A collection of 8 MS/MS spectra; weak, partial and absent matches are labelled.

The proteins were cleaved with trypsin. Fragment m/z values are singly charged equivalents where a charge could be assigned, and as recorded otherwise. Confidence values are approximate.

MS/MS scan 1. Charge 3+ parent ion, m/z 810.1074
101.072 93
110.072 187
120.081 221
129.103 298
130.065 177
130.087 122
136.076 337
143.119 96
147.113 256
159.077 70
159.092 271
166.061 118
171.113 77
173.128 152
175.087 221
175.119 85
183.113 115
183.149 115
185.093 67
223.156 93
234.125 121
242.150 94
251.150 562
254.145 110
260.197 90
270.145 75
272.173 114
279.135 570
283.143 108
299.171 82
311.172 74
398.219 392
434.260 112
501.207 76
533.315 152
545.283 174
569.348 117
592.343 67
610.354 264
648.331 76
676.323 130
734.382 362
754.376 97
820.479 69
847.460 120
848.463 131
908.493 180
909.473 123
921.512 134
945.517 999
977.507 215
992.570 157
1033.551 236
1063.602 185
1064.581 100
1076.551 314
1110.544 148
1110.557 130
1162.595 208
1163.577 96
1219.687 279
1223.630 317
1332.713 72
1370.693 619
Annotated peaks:
y1 +K	147.113
y4 +STV	434.260
y8	820.479
y9 +T	921.512
y10 +A	992.570
y11 +A	1063.602
y13 +GV	1219.687
b7	610.354
b10 +PSN	908.493
b11 +W(ox)	1110.557
y1-H2O	129.103
y1-NH3	130.087
b7-H2O	592.343
a2	183.149
W immonium	159.092
Leading candidate: LPAGGTLPSNW(ox)VGVAATSTVVSTVK
Confidence: 0.35
Alternatives: none
Neutral mass: 2427.300 Da

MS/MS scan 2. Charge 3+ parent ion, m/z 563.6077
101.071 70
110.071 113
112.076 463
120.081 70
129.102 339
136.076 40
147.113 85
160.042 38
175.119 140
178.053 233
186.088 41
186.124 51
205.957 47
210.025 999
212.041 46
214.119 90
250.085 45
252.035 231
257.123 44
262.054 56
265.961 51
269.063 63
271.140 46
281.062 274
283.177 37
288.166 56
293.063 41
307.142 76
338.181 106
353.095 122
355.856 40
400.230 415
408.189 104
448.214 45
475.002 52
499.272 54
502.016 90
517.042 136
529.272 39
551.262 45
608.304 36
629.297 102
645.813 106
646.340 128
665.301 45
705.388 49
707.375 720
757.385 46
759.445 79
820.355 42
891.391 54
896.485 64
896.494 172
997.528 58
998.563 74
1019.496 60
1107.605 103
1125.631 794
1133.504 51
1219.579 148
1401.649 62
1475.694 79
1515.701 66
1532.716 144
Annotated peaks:
y1 +R	175.119
y3 +PQ	400.230
y5 +ND	629.297
y11	1219.579
y12^2 +A	645.813
y14 +GQ	1475.694
y15 +G	1532.716
b2 +K(fo)G	214.119
b3 +G	271.140
b3^2	136.076
y13-NH3	1401.649
y15-NH3	1515.701
a1	129.102
a2	186.124
internal GQA	257.123
Q immonium	101.071
F immonium	120.081
Leading candidate: K(fo)GGQASGGNFKNDPQR
Confidence: 0.90
Alternatives: none
Bonds covered: 8 of 15
Neutral mass: 1687.801 Da

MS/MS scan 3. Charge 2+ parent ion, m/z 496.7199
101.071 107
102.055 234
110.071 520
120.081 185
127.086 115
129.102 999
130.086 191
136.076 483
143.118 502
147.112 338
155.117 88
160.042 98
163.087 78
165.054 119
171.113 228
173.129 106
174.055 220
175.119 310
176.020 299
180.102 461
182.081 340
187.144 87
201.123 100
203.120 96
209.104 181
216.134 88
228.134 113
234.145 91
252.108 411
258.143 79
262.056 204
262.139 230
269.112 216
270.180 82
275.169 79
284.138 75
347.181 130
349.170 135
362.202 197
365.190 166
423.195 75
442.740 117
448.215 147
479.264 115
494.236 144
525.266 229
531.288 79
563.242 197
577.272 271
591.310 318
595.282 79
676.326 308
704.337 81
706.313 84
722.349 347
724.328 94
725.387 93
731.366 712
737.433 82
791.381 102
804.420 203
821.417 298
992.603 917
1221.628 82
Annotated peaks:
y1 +Y	182.081
y2 +S	269.112
b2 +HA	209.104
b4 +VD	423.195
b5 +A	494.236
b6 +T	595.282
b7 +E	724.328
b6-H2O	577.272
b7-H2O	706.313
E immonium	102.055
H immonium	110.071
Y immonium	136.076
Leading candidate: HAVDATESY
Confidence: 0.90
Alternatives: none
Bonds covered: 6 of 8
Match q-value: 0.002
Neutral mass: 991.425 Da

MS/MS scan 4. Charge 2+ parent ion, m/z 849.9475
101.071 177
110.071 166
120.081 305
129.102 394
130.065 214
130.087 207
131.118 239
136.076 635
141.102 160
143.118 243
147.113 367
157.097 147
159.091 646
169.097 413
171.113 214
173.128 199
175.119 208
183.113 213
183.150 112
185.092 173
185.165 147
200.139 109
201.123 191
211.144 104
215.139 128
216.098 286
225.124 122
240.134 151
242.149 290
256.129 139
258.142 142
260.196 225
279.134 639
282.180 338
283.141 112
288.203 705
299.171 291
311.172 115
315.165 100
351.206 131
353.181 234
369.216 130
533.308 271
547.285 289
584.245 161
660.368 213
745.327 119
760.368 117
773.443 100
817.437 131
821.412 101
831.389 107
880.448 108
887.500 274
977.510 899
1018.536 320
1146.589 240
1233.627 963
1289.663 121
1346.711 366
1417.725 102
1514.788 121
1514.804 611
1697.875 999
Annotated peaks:
y1 +R	175.119
y2 +I	288.203
y5 +SGD	547.285
y6 +L	660.368
y7 +L	773.443
y8 +N	887.500
y9 +M	1018.536
y10 +Q	1146.589
y11 +S	1233.627
y12 +L	1346.711
y14 +PA	1514.804
b2 +PS	185.092
b4 +PA	353.181
a2	157.097
internal SPA	256.129
internal PAL	282.180
internal SPAL	369.216
Q immonium	101.071
Leading candidate: PSPALSQMNLLSGDIR
Confidence: 0.99
Alternatives: none
Bonds covered: 11 of 15
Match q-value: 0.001
Neutral mass: 1697.880 Da

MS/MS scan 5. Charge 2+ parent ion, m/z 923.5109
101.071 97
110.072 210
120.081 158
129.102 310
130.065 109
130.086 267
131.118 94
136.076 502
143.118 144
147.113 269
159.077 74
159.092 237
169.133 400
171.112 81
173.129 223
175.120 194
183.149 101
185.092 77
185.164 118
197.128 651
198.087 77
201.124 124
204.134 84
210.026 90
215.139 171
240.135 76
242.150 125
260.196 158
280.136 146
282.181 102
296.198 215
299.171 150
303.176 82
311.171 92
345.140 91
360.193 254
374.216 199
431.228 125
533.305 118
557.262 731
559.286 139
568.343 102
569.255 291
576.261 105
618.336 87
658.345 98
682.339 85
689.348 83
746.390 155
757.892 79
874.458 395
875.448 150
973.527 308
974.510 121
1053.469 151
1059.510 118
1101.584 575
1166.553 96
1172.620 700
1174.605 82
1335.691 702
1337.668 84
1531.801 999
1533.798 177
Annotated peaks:
y1 +R	175.120
y2 +Q	303.176
y3 +A	374.216
y5 +ML	618.336
y6 +Q	746.390
y7 +Q	874.458
y8 +V	973.527
y9 +Q	1101.584
y10 +A	1172.620
y11 +Y	1335.691
y13 +PV	1531.801
b2 +LT	215.139
y13-NH3^2	757.892
b2-H2O	197.128
b3-H2O	296.198
internal TV-CO	173.129
internal TV	201.124
internal AQV	299.171
internal PVY	360.193
internal PVYA	431.228
internal PVYAQ	559.286
Q immonium	101.071
Y immonium	136.076
Leading candidate: LTVPVYAQVQQMLAQR picked at isotope +1
Confidence: 0.99
Alternatives: none
Bonds covered: 12 of 15
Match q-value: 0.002
Neutral mass: 1845.007 Da (M+1 peak)

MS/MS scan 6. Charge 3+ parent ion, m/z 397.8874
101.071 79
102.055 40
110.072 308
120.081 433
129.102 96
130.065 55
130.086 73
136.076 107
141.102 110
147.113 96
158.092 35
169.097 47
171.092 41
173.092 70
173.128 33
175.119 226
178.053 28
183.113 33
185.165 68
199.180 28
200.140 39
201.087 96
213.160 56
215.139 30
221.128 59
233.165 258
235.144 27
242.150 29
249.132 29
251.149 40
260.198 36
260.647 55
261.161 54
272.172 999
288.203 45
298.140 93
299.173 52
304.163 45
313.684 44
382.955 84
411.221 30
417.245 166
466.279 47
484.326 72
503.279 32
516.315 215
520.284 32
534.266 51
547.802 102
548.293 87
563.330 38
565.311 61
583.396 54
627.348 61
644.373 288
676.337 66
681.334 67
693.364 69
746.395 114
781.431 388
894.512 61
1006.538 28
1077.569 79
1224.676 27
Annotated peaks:
y1 +R	175.119
y2 +E	304.163
y3 +I	417.245
y4 +V	516.315
y5 +Q	644.373
y6 +H	781.431
y7 +I	894.512
y9^2 +AE	547.802
b2 +PA	169.097
b3 +E	298.140
b4 +I	411.221
b6 +HQ	676.337
y1-NH3	158.092
y5-NH3	627.348
y5-H2O^2	313.684
y8-NH3	1006.538
y8-H2O^2	503.279
y9-NH3	1077.569
a2	141.102
Q immonium	101.071
E immonium	102.055
H immonium	110.072
Leading candidate: PAEIHQVIER
Confidence: 0.99
Alternatives: none
Bonds covered: 9 of 9
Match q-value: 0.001
Neutral mass: 1190.640 Da

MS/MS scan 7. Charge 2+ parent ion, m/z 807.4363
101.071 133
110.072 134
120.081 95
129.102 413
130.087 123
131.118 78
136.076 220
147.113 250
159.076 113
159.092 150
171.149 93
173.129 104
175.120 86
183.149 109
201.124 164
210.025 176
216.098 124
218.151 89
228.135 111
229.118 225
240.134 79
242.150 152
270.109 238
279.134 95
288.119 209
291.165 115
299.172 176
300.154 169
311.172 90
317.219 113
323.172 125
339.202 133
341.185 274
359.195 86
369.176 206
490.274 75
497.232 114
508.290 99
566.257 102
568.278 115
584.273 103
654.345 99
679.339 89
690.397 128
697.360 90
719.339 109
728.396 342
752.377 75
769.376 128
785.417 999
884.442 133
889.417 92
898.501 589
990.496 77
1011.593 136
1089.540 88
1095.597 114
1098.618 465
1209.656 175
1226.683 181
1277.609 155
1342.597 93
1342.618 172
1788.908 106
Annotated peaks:
y1 +K	147.113
y2 +A	218.151
y3 +V	317.219
y7	728.396
y8 +G	785.417
y9 +L	898.501
y10 +L	1011.593
y11 +S	1098.618
y12 +Q	1226.683
b3 +EGT	288.119
y1-H2O	129.102
y1-NH3	130.087
y2-NH3	201.124
y12-NH3	1209.656
b3-H2O	270.109
b4-H2O	369.176
b5-H2O	497.232
b6-H2O	584.273
b7-H2O	697.360
a2	159.076
internal QS	216.098
internal VQ	228.135
internal EV	229.118
internal AEV	300.154
Q immonium	101.071
Leading candidate: EGTVQSLLGPNAEVAK picked at isotope +1
Confidence: 0.99
Alternatives: none
Bonds covered: 10 of 15
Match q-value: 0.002
Neutral mass: 1612.858 Da (M+1 peak)

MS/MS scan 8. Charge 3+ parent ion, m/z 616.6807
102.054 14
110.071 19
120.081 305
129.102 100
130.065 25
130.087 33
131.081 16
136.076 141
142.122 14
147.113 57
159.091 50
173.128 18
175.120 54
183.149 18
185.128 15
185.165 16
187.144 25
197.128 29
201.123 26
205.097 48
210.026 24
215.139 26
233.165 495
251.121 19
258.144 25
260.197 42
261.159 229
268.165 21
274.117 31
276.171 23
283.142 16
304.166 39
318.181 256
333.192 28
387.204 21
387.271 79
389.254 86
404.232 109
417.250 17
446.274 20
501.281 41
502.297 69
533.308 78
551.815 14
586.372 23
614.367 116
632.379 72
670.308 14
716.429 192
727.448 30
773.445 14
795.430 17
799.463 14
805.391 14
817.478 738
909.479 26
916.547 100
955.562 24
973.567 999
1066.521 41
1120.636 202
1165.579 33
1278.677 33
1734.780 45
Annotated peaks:
y1 +K	147.113
y10	1066.521
y11 +V	1165.579
y12 +L	1278.677
b2 +LT	215.139
y1-H2O	129.102
y1-NH3	130.087
y5-NH3^2	258.144
b2-H2O	197.128
b3-H2O	268.165
a2	187.144
E immonium	102.054
F immonium	120.081
Leading candidate: LTALAVLVNSGFEAEKGK picked at isotope +1
Confidence: 0.80
Alternatives: none
Neutral mass: 1847.020 Da (M+1 peak)